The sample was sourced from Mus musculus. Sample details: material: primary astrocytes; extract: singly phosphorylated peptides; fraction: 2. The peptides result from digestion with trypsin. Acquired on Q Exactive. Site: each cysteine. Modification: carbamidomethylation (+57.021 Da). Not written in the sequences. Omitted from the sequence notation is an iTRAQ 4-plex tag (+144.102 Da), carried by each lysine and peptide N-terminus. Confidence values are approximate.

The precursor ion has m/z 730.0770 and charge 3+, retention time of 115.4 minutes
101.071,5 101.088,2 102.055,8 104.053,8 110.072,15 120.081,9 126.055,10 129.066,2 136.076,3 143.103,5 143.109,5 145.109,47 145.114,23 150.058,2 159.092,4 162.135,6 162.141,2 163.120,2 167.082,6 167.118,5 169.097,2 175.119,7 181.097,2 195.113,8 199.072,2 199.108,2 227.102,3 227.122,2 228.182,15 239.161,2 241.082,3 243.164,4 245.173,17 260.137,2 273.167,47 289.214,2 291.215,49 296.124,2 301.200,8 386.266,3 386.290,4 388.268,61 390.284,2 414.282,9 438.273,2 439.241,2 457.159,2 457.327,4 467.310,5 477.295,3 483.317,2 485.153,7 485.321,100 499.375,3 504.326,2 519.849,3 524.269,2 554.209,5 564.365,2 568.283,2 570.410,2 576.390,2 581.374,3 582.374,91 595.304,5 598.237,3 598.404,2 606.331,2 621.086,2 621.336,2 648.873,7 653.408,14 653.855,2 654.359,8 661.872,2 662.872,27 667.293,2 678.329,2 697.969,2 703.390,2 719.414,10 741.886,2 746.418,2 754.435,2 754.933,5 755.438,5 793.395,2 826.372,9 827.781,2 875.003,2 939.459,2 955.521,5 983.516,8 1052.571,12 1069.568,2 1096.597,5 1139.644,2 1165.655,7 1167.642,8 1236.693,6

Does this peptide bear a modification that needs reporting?
Yes, modified as follows: phosphorylation on S3.

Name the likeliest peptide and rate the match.
QPS[+79.9663]EEEIIKLAPPPK, 90%

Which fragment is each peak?
y3 485.32, y4 582.37, y2 388.27, y1 291.22, tag ion 145.11, b1 273.17, b9-H3PO4^2+ 662.87, a1 245.17, y5 653.41, b10-H3PO4^2+ 719.41, b6-H3PO4 826.37, int(PP) 195.11, immonium E 102.06, int(PP-CO) 167.12, y3-H2O 467.31, immonium Q 101.07, b11-H3PO4^2+ iso1 755.44, b11-H3PO4^2+ 754.93, int(IK) 386.29, y3^2+ 243.16, int(KLA) 457.33, int(IIK) 499.38, y7^2+ 519.85, b7-H3PO4 939.46, b3-H3PO4 439.24, int(AP) 169.10, int(IKLA) 570.41, y4-H2O 564.37, b4-H3PO4 568.28, y8^2+ 576.39

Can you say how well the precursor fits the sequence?
A theoretical m/z of 730.0712 puts the error at +8.0 ppm.

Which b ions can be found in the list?
b1.

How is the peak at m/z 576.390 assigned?
m/z 576.390 is assigned as y8^2+, that is, the last 8 residues (IKLAPPPK), charge 2+.